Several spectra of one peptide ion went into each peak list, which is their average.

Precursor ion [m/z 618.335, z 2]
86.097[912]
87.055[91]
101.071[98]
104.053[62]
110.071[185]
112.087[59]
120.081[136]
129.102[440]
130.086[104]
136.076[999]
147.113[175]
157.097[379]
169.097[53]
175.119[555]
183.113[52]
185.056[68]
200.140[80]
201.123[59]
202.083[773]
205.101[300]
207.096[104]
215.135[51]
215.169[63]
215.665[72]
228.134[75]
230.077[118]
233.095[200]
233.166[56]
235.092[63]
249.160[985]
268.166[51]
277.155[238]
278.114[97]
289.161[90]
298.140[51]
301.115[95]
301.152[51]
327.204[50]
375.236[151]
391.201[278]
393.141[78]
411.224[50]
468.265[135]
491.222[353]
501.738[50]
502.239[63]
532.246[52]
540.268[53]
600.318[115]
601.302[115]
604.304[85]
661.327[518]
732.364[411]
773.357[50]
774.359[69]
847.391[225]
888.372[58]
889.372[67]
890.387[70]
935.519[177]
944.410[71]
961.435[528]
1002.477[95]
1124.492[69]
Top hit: SNVPAELKYSK, 90%
PTMs: none
Calculated monoisotopic mass: 1234.6558 Da
Protein: Glycine cleavage system H protein (gcvH, P0A6T9)
Protein positions: 2-12
Organism: Escherichia coli
Stretches of unproven order: S1-N2, P4-S10
Peak labels: 147.113 is y1+ +K, 935.519 is y8+, 468.265 is y8++, 202.083 is b2+ +SN, 301.152 is b3+ +V, 129.102 is y1-H2O+, 130.086 is y1-NH3+, 185.056 is b2-NH3+, 411.224 is b8-H2O++, 268.166 is int VPA, 298.140 is int PAE, 86.097 is immonium L/I, 87.055 is immonium N, 136.076 is immonium Y

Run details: Origin (species): Escherichia coli. The fragmentation method was HCD.